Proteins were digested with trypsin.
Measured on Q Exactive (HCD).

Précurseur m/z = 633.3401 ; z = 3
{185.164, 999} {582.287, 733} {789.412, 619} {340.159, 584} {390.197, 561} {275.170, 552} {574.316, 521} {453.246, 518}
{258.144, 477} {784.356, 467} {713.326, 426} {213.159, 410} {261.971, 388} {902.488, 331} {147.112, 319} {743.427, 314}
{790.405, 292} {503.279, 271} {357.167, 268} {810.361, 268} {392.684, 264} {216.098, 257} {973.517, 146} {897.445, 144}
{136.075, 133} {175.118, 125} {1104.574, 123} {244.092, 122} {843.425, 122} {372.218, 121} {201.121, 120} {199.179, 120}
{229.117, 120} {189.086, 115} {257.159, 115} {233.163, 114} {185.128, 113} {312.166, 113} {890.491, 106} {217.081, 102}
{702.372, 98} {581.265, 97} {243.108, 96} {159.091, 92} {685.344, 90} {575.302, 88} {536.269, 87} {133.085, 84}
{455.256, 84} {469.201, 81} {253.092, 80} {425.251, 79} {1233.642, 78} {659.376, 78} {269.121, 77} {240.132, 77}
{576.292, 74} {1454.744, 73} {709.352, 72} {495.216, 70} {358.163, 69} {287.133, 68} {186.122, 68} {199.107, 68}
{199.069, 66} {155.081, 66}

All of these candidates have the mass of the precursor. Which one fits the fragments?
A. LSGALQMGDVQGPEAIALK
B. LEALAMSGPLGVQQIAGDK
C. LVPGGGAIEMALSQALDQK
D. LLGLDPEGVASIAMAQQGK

C.

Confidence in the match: firm, 99%
Assignments:
y1+	147.112
y2+	275.170
y3+	390.197
y4+	503.279
y5+	574.316
y6+	702.372
y7+	789.412
y8+	902.488
y9+	973.517
y10+	1104.574
y17++	843.425
b2+	213.159
y2-H2O+	257.159
y2-NH3+	258.144
y6-NH3+	685.344
a2+	185.164
int PG	155.081
int AI	185.128
int LS	201.121
int SQ	216.098
int LD	229.117
int GGGA	243.108
int DQ	244.092
int PGGG	269.121
int SQA	287.133
int PGGGA	340.159
int PGGGAI	453.246